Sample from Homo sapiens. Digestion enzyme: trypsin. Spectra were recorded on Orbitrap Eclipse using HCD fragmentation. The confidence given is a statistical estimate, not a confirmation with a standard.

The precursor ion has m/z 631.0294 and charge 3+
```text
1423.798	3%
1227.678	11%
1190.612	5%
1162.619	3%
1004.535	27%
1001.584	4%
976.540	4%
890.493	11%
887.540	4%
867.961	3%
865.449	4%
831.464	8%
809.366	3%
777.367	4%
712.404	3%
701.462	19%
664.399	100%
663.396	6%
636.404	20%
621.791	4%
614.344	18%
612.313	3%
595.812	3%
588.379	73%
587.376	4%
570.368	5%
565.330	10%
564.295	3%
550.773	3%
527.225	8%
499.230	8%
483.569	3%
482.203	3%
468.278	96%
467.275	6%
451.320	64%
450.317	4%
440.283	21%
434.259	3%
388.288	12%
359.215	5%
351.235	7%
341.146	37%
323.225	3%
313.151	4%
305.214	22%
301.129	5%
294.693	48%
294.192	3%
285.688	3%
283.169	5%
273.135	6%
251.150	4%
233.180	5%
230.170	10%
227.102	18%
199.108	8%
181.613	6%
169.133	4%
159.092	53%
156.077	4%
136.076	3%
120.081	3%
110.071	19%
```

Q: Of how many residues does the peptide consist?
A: Number of residues: 10.

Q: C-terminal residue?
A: It is lysine (K).

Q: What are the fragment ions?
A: 451.320 y1 | 588.379 y2 | 294.693 y2^2 | 701.462 y3 | 351.235 y3^2 | 887.540 y4 | 1001.584 y5 | 1227.678 y7 | 614.344 y7^2 | 1423.798 y9 | 712.404 y9^2 | 468.278 b1 | 565.330 b2 | 664.399 b3 | 890.493 b5 | 1004.535 b6 | 1190.612 b7 | 570.368 y2-H2O | 440.283 a1 | 636.404 a3 | 976.540 a6 | 1162.619 a7 | 199.108 int PE-CO | 227.102 int PE | 251.150 int LH | 273.135 int NW-CO | 301.129 int NW | 341.146 int PEN | 527.225 int PENW | 777.367 int PENWLH | 110.071 Imm-H | 136.076 Imm-Y | 159.092 Imm-W | 305.214 whole tag

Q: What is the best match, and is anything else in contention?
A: {"(tmtpro)-YPVPENWLHK(tmtpro)": "99%"}

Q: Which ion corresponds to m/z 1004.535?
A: The signal at m/z 1004.535 is annotated b6: the first 6 residues (YPVPEN), charge 1+.

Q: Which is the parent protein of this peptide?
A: Flap endonuclease 1 (FEN1, P39748), residues 268 to 277.